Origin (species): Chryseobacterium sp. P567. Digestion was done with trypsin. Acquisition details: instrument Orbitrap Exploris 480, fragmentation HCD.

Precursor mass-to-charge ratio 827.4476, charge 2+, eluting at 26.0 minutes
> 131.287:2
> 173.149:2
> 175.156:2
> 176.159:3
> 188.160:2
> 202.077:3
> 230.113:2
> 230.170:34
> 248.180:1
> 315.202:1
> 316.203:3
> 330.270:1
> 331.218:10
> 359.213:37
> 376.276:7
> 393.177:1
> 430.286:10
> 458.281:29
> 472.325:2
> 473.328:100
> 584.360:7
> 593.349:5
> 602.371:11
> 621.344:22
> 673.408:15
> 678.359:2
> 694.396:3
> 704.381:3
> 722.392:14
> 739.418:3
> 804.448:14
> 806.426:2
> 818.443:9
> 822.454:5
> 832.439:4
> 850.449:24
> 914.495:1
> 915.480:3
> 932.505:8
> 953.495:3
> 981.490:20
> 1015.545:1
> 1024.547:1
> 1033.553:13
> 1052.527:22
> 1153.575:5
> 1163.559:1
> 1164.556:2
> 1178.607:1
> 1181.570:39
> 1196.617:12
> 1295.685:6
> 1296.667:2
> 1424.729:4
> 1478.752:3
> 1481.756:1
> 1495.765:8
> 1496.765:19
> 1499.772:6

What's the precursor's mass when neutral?
1652.881 Da, calculated as (m/z − 1.00728) × 2.

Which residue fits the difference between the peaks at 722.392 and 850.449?
They sit 128.057 apart, and that matches glutamine (Q) (residue mass 128.059).

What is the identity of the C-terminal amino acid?
That is lysine (K).

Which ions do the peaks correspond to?
| m/z | ion |
|---|---|
| 376.276 | y(1) |
| 473.328 | y(2) |
| 602.371 | y(3) |
| 673.408 | y(4) |
| 804.448 | y(5) |
| 932.505 | y(6) |
| 1033.553 | y(7) |
| 1196.617 | y(8) |
| 1295.685 | y(9) |
| 359.213 | b(1) |
| 458.281 | b(2) |
| 621.344 | b(3) |
| 722.392 | b(4) |
| 850.449 | b(5) |
| 981.490 | b(6) |
| 1052.527 | b(7) |
| 1181.570 | b(8) |
| 584.360 | y(3)-H2O |
| 914.495 | y(6)-H2O |
| 915.480 | y(6)-NH3 |
| 1015.545 | y(7)-H2O |
| 1178.607 | y(8)-H2O |
| 704.381 | b(4)-H2O |
| 832.439 | b(5)-H2O |
| 1163.559 | b(8)-H2O |
| 331.218 | a(1) |
| 430.286 | a(2) |
| 593.349 | a(3) |
| 694.396 | a(4) |
| 822.454 | a(5) |
| 953.495 | a(6) |
| 1153.575 | a(8) |
| 818.443 | parent-H2O++ |
| 230.113 | TQ internal |
| 393.177 | YTQ internal |
| 230.170 | cleaved tag |
| 1164.556 | b(8)-H2O isotope |

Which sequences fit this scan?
{"[TMT6plex]-EVYTQMAEPK[TMT6plex]": 0.99}

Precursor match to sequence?
Using the theoretical m/z of 827.4497, one obtains an error of -2.6 ppm.

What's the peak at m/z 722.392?
m/z 722.392 is assigned as b(4), that is, the first 4 residues (EVYT), charge 1+.

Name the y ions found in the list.
y1, y2, y3, y4, y5, y6, y7, y8 and y9.

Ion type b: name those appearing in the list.
b1, b2, b3, b4, b5, b6, b7 and b8.